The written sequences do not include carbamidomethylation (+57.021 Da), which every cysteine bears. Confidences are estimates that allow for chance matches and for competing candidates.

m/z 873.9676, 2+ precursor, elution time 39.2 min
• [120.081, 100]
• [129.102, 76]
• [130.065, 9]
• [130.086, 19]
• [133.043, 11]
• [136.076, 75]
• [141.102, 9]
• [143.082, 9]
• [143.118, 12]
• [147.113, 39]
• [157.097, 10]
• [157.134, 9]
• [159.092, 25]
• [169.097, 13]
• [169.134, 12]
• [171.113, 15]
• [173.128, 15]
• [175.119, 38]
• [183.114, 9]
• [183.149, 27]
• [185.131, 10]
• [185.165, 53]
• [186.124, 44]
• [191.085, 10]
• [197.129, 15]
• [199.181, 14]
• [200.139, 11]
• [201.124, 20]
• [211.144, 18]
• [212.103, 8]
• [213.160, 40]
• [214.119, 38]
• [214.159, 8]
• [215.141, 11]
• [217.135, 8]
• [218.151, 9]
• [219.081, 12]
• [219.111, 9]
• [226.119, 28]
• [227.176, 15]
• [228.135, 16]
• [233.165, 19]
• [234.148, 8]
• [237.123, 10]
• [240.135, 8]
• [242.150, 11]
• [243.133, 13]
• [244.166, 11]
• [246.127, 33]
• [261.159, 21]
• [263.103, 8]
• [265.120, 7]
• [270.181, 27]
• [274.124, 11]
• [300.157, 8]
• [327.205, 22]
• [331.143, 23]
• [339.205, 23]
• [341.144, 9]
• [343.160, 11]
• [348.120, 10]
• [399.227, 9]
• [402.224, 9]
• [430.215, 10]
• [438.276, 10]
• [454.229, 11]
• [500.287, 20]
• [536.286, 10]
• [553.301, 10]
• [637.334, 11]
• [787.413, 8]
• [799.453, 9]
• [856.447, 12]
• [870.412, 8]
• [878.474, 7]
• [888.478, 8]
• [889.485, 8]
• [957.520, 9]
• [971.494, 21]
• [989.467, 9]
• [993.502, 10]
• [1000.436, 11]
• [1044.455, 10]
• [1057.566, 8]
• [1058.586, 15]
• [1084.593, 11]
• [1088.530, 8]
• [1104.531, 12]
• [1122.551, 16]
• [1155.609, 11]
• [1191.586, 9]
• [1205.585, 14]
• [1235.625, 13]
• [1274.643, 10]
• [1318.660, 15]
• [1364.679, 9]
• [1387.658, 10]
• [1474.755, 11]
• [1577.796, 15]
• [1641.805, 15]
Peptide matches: {"GVILEIEDLQTNQFK": 0.99}
Elemental formula: C78H127N19O26; Monoisotopic mass: 1745.9200 Da; Error: +0.4 ppm; Intensity explained: 22%; Bonds covered: 10 of 14; Species: Gallus gallus; Neutral mass: 1745.921 Da
Fragment matches:
| m/z | ion |
|---|---|
| 120.081 | Imm-F |
| 129.102 | a2 |
| 147.113 | y1 |
| 270.181 | b3 |
| 130.086 | y1-NH3 |
| 1122.551 | y9 |
| 1235.625 | y10 |
| 1104.531 | y9-H2O |
| 637.334 | y5 |
| 993.502 | y8 |
| 157.097 | b2 |
| 536.286 | y4 |
| 1364.679 | y11 |
| 787.413 | y13-NH3(2+) |
| 878.474 | y7 |

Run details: The material is from Gallus gallus. Conditions of this sample: material: enrichment culture cell pellet from caecal digesta; treatment: 13C-labelled myo-inositol, 1 mM; dose: 1 mM; time: 8 hour incubation; medium: anaerobic minimal medium, 39 °C. Digest: trypsin. The instrument was Q Exactive HF, and the fragmentation method was HCD.